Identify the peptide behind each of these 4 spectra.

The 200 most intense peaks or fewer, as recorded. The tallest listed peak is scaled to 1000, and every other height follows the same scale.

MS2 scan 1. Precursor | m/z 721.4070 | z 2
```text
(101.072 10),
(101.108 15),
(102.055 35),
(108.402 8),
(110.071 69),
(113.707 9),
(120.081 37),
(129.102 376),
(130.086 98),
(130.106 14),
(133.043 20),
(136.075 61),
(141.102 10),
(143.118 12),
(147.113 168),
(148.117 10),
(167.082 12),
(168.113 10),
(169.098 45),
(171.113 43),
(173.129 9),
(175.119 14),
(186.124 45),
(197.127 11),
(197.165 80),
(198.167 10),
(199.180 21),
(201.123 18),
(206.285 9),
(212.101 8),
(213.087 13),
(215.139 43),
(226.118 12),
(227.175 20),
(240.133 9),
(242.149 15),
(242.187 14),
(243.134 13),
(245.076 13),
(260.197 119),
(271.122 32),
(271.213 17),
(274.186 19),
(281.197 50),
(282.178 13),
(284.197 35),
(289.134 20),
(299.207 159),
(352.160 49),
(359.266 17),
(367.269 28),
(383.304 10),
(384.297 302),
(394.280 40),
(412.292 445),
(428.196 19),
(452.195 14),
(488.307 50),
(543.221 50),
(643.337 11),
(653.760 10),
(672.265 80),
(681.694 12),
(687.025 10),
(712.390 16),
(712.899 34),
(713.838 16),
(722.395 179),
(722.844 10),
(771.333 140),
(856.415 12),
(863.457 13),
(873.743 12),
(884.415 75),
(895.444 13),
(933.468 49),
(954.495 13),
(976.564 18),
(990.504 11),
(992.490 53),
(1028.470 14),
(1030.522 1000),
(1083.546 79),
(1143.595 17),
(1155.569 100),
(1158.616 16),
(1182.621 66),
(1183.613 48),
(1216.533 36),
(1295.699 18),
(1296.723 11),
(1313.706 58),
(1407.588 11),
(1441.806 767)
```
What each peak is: 147.113 is y1 +K; 260.197 is y2 +I; 359.266 is y3 +V; 488.307 is y4 +E; 933.468 is y8; 1030.522 is y9 +P; 1143.595 is y10 +I; 1313.706 is y12 +GL; 186.124 is b2 +KG; 299.207 is b3 +L; 412.292 is b4 +I; 1083.546 is b10; 1182.621 is b11 +V; 1295.699 is b12 +I; 129.102 is y1-H2O; 130.086 is y1-NH3; 242.187 is y2-H2O; 168.113 is b2-H2O; 169.098 is b2-NH3; 281.197 is b3-H2O; 282.178 is b3-NH3; 394.280 is b4-H2O; 101.108 is a1; 271.213 is a3; 384.297 is a4; 712.899 is prec-NH3++; 1441.806 is prec; 143.118 is int GL-CO; 171.113 is int GL; 199.180 is int LI-CO; 227.175 is int LI; 245.076 is int DE; 284.197 is int GLI; 428.196 is int PAMQ; 543.221 is int PAMQD; 672.265 is int PAMQDE; 101.072 is imm Q; 102.055 is imm E; 130.106 is y1-H2O iso1; 148.117 is y1 iso1
Proposed sequence: KGLIPAMQDEVIK
How sure: high
Calculated mass: 1440.8010 Da; Precursor error: -1.1 ppm; Matched intensity: 74%; Measured neutral mass: 1440.799 Da

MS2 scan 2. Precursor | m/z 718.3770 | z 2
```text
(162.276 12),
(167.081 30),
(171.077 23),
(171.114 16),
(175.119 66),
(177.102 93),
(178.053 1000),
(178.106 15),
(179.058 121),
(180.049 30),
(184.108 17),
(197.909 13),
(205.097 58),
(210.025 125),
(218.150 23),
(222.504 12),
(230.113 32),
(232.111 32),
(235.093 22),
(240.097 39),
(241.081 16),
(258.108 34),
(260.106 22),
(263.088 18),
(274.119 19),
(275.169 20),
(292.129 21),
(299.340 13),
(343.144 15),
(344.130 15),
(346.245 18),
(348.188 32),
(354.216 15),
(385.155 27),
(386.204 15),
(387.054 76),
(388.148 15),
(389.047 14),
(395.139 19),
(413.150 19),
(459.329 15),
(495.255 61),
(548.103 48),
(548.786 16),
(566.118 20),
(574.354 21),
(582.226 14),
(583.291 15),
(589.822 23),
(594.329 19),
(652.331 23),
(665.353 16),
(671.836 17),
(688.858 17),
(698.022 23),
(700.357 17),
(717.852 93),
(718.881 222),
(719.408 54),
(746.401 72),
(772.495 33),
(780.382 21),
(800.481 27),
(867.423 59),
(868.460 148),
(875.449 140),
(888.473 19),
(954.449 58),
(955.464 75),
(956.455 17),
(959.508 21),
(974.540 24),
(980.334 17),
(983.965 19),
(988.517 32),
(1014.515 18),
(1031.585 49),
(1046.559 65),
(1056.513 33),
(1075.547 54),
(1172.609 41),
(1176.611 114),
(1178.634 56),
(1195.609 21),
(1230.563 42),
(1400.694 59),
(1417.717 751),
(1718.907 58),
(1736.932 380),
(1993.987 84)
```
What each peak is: 218.150 is y2 +AK; 346.245 is y3 +K; 459.329 is y4 +L; 772.495 is y7 +LEA; 974.540 is y9 +SD; 1031.585 is y10 +G; 1178.634 is y11 +F; 589.822 is y11++; 258.108 is b2 +QE; 240.097 is b2-H2O; 241.081 is b2-NH3; 388.148 is b3-NH3; 230.113 is a2
Proposed sequence: QEFGSDLEALKAK
How sure: fairly high
Calculated mass: 1434.7355 Da; Precursor error: +2.8 ppm; Matched intensity: 7%; Measured neutral mass: 1434.739 Da

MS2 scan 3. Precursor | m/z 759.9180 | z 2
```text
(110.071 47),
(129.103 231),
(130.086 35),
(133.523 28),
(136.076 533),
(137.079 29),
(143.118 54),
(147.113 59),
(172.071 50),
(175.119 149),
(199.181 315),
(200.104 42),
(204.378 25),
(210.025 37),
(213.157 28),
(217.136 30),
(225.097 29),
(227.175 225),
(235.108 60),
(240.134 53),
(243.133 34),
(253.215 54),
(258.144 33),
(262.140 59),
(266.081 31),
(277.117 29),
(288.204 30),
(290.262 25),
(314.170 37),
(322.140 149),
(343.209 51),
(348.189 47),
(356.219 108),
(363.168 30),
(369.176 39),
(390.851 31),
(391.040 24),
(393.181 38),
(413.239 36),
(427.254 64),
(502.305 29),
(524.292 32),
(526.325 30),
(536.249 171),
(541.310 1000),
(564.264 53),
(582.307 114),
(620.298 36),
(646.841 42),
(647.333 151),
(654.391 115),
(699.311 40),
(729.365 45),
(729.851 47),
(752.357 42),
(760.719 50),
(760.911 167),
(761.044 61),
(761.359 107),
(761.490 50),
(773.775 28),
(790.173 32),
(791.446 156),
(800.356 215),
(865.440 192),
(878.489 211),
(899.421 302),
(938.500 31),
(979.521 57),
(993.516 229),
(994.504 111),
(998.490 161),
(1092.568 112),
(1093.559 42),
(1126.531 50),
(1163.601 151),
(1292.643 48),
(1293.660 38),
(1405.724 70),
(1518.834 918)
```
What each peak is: 175.119 is y1 +R; 343.209 is y3 +PA; 541.310 is y5 +PT; 654.391 is y6 +I; 791.446 is y7 +H; 878.489 is y8 +S; 993.516 is y9 +D; 1092.568 is y10 +V; 1163.601 is y11 +A; 582.307 is y11++; 1292.643 is y12 +E; 646.841 is y12++; 1405.724 is y13 +L; 227.175 is b2 +LL; 356.219 is b3 +E; 427.254 is b4 +A; 526.325 is b5 +V; 865.440 is b8 +DSH; 524.292 is y5-NH3; 199.181 is a2; 225.097 is int SH; 243.133 is int LE; 314.170 is int LEA; 413.239 is int LEAV; 110.071 is imm H
Proposed sequence: LLEAVDSHIPTPAR
How sure: high
Calculated mass: 1517.8202 Da; Precursor error: +0.8 ppm; Matched intensity: 42%; Measured neutral mass: 1517.821 Da

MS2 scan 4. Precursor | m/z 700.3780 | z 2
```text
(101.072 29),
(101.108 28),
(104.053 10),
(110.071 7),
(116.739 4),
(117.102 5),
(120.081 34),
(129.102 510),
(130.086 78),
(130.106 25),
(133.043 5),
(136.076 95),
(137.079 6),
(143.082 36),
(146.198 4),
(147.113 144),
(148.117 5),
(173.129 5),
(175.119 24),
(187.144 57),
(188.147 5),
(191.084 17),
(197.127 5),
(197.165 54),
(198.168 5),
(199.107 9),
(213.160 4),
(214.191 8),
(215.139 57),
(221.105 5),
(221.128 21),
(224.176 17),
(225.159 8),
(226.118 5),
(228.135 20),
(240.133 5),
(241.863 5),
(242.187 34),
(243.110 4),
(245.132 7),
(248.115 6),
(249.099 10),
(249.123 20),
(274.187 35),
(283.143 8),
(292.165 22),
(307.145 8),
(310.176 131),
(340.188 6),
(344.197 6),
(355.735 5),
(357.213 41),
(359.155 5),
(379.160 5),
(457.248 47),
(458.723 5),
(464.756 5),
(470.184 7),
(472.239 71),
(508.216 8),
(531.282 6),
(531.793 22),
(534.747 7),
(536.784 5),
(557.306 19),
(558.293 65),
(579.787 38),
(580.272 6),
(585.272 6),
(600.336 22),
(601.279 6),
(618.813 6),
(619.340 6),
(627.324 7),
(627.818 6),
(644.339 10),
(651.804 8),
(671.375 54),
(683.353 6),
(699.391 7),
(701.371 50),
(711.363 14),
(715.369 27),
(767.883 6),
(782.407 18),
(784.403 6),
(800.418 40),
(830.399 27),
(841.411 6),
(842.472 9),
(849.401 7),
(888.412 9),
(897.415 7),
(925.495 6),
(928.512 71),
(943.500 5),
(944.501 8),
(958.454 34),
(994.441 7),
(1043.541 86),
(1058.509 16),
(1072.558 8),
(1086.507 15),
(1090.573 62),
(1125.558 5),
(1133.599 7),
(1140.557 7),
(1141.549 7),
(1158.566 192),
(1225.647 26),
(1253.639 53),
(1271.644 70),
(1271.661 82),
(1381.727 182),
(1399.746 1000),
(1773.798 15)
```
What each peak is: 147.113 is y1 +K; 310.176 is y2 +Y; 457.248 is y3 +F; 558.293 is y4 +T; 671.375 is y5 +I; 800.418 is y6 +E; 928.512 is y7 +K; 464.756 is y7++; 1043.541 is y8 +D; 1158.566 is y9 +D; 579.787 is y9++; 1271.644 is y10 +I; 242.187 is b2 +KI; 357.213 is b3 +D; 472.239 is b4 +D; 600.336 is b5 +K; 943.500 is b8 +EIT; 1090.573 is b9 +F; 1253.639 is b10 +Y; 627.324 is b10++; 129.102 is y1-H2O; 130.086 is y1-NH3; 292.165 is y2-H2O; 782.407 is y6-H2O; 1140.557 is y9-H2O; 224.176 is b2-H2O; 225.159 is b2-NH3; 340.188 is b3-NH3; 711.363 is b6-H2O; 925.495 is b8-H2O; 1072.558 is b9-H2O; 536.784 is b9-H2O++; 618.813 is b10-NH3++; 101.108 is a1; 214.191 is a2; 1225.647 is a10; 1399.746 is prec; 359.155 is int DDK; 120.081 is imm F; 136.076 is imm Y; 130.106 is y1-H2O iso1; 137.079 is imm Y iso1; 148.117 is y1 iso1
Proposed sequence: KIDDKEITFYK
How sure: high
Calculated mass: 1398.7395 Da; Precursor error: +1.4 ppm; Matched intensity: 73%; Measured neutral mass: 1398.741 Da

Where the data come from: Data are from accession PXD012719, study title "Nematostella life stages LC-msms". Species: Nematostella vectensis. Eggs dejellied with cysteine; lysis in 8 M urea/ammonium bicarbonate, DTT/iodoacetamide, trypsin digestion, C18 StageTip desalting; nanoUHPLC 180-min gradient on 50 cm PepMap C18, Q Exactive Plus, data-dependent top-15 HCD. The proteins were cleaved with trypsin. Charge deconvolution was applied to those fragments whose charge was readable.